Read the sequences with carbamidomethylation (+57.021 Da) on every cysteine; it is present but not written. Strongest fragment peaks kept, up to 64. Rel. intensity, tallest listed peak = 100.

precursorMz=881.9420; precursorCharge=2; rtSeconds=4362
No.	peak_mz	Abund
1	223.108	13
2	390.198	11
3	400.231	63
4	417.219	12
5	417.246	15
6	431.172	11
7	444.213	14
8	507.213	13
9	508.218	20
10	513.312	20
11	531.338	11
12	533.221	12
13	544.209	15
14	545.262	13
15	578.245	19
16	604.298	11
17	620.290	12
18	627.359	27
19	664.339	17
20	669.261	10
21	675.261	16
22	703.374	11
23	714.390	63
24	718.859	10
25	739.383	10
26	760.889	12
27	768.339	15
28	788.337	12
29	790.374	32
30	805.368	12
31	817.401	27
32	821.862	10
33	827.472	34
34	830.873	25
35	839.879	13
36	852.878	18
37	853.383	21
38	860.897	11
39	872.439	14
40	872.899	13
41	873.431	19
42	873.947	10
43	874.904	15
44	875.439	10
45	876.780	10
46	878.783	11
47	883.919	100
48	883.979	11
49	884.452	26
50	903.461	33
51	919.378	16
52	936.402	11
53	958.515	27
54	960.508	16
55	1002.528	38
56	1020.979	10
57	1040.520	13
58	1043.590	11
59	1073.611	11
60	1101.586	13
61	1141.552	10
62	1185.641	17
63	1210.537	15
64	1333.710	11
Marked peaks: 400.231 [y3 +PQR], 513.312 [y4 +L], 627.359 [y5 +N], 714.390 [y6 +S], 827.472 [y7 +I], 958.515 [y8 +M], 1185.641 [y10 +NL], 431.172 [b5], 578.245 [b6 +F], 805.368 [b8 +NL], 936.402 [b9 +M], 675.261 [b7-NH3], 788.337 [b8-NH3], 919.378 [b9-NH3], 873.431 [prec-NH3(2+)]
Peptide call: MGNGAFNLMISNLPQR
Posterior probability: 0.99
Formula: C75H123N23O22S2
Monoisotopic mass: 1761.8654 Da
Precursor mass error: +2.3 ppm
Cleavages seen: 8 of 15
Precursor neutral mass: 1761.869 Da

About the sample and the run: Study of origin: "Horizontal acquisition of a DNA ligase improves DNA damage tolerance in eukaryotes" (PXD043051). The sample was obtained from Adineta vaga. Experimental condition: material: whole animal soluble protein extract. Protease: trypsin. Run on timsTOF Pro.